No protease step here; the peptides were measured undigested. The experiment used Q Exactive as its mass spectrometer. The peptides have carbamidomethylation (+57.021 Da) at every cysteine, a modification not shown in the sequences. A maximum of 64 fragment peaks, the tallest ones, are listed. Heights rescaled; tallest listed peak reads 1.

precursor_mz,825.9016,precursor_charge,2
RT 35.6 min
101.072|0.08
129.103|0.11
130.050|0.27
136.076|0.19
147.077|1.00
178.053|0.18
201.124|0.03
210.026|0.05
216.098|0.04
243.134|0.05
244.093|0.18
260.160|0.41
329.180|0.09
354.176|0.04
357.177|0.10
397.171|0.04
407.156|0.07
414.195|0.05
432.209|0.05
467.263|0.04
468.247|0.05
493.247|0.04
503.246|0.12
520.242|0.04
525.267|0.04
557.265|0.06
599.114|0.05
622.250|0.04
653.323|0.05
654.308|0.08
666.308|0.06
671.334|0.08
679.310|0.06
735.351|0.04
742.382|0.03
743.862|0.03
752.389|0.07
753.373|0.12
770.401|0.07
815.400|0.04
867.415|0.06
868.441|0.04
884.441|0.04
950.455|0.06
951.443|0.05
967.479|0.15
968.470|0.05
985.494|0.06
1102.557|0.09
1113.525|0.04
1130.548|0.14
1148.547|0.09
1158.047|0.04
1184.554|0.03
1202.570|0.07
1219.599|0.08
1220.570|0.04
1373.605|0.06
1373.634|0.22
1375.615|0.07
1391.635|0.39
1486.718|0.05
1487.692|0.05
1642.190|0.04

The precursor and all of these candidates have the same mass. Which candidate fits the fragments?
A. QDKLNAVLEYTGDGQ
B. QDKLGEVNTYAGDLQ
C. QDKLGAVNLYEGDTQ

Answer: B
Counting the matched b and y ions gives 2 for A, 14 for B and 2 for C.

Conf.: 99%
Peak identities: a1 (101.072); y1-NH3 (130.050); Y immonium (136.076); y1 (147.077); a2 (216.098); y2-NH3 (243.134); b2 (244.093); y2 (260.160); b3-H2O (354.176); y3-H2O (357.177); YAGD internal (407.156); y4-H2O (414.195); y4 (432.209); b4-H2O (467.263); b4-NH3 (468.247); b9 2+ (493.247); y5 (503.246); b5-NH3 (525.267); b6-H2O (653.323); b6-NH3 (654.308); y6 (666.308); b6 (671.334); b14-H2O 2+ (743.862); b7-H2O (752.389); b7-NH3 (753.373); b7 (770.401); b8-NH3 (867.415); b8 (884.441); b9-H2O (967.479); b9-NH3 (968.470); b9 (985.494); b10-H2O (1130.548); b10 (1148.547); b11-NH3 (1202.570); b11 (1219.599); b13-H2O (1373.634); b13 (1391.635); b14-H2O (1486.718); b14-NH3 (1487.692)